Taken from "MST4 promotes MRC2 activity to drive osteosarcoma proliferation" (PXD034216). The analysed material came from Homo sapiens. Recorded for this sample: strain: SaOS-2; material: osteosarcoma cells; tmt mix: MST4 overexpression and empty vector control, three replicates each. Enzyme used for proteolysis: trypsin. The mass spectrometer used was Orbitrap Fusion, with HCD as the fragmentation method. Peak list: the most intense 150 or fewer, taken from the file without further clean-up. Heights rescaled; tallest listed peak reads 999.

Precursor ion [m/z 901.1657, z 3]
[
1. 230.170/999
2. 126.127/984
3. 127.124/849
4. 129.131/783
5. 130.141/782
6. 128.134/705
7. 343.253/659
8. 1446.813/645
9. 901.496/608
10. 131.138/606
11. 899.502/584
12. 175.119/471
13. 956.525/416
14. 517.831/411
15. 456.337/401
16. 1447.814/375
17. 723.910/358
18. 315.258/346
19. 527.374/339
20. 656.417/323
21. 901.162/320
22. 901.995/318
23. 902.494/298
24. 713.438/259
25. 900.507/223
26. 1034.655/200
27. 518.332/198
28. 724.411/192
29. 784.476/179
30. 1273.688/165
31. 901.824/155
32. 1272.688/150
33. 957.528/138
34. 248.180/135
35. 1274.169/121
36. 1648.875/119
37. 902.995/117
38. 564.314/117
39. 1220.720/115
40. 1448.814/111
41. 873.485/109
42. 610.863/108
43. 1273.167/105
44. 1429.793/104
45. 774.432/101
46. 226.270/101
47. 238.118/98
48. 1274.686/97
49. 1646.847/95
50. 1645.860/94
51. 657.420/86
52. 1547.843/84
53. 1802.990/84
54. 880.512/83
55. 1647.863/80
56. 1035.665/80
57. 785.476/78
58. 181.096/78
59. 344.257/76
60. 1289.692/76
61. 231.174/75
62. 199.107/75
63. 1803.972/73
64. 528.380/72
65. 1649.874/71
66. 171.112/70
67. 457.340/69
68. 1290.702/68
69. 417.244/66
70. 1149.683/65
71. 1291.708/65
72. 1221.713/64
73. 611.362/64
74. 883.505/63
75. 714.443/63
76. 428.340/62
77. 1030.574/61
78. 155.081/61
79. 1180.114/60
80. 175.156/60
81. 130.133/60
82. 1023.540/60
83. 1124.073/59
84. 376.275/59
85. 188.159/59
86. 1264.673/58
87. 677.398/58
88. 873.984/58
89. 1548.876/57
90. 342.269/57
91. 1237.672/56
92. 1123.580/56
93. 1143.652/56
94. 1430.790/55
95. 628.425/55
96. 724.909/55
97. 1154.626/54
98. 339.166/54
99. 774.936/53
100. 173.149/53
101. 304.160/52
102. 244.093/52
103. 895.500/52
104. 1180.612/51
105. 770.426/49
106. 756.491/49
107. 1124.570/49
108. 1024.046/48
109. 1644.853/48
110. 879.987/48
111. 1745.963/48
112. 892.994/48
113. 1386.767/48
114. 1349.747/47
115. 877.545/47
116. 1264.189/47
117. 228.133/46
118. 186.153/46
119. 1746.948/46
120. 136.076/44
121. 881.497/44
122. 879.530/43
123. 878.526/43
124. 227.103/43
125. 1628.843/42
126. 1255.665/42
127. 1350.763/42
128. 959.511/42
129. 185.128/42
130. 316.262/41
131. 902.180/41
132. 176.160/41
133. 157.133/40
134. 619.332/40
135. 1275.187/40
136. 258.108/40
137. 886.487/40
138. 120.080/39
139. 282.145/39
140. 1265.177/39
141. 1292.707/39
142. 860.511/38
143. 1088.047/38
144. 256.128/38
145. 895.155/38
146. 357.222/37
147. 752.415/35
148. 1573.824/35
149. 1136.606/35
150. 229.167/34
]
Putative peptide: [TMT6plex]-IIAEGAN[Deamidated]GPTTPEADK[TMT6plex]IFLER
ID confidence: 99%
Next best: none found
Modifications: a TMT 6/10/11-plex tag on the N-terminus, deamidation on N7 and a TMT 6/10/11-plex tag on K16 | Formula: C115[13C]8H199N27[15N]2O38 | Monoisotopic mass: 2700.4740 Da | Bonds covered: 18 of 20 | Observed mass: 2700.475 Da | Order not shown by the fragments: P9-T10, P12-E13
Ions assigned: y1 at 175.119, y2 at 304.160, y3 at 417.244, y4 at 564.314, y5 at 677.398, y6 at 1034.655, y6++ at 517.831, y7 at 1149.683, y8 at 1220.720, y8++ at 610.863, y10 at 1446.813, y10++ at 723.910, y11++ at 774.432, y13 at 1745.963, y13++ at 873.485, y14 at 1802.990, y15++ at 959.511, y17++ at 1023.540, y19++ at 1123.580, y20++ at 1180.114, b1 at 343.253, b2 at 456.337, b3 at 527.374, b4 at 656.417, b5 at 713.438, b6 at 784.476, b7 at 899.502, b8 at 956.525, b10 at 1154.626, b11 at 1255.665, b20++ at 1264.189, y10-NH3 at 1429.793, y14-H2O++ at 892.994, b7-H2O at 881.497, b10-H2O at 1136.606, b11-H2O at 1237.672, a1 at 315.258, a2 at 428.340, a4 at 628.425, parent-H2O+++ at 895.155, parent+++ at 901.162, internal-GP at 155.081, internal-IA-CO at 157.133, internal-PT-CO at 171.112, internal-PT-H2O at 181.096, internal-IA at 185.128, internal-PT at 199.107, internal-PE at 227.103, internal-GPT-H2O at 238.118, internal-GAN[Deamidated] at 244.093, internal-GPT at 256.128, internal-AEG at 258.108, internal-PEADK[TMT6plex] at 770.426, internal-PEADK[TMT6plex]I at 883.505, Imm-F at 120.080, tag ion at 230.170, reporter ion at 126.127, reporter ion at 127.124, reporter ion at 128.134, reporter ion at 129.131, reporter ion at 130.133, reporter ion at 130.141, reporter ion at 131.138, tag ion isotope at 231.174, a1 isotope at 316.262, b1 isotope at 344.257, b2 isotope at 457.340, y6++ isotope at 518.332, b3 isotope at 528.380, y8++ isotope at 611.362, b4 isotope at 657.420, b5 isotope at 714.443, y10++ isotope at 724.411, y10++ 2nd isotope at 724.909, y11++ isotope at 774.936, b6 isotope at 785.476, y13++ isotope at 873.984, b7 isotope at 900.507, parent+++ isotope at 901.496, parent+++ 2nd isotope at 901.824, b8 isotope at 957.528, y17++ isotope at 1024.046, y6 isotope at 1035.665, y19++ isotope at 1124.073, y19++ 2nd isotope at 1124.570, y20++ isotope at 1180.612, y8 isotope at 1221.713, y10-NH3 isotope at 1430.790, y10 isotope at 1447.814, y10 2nd isotope at 1448.814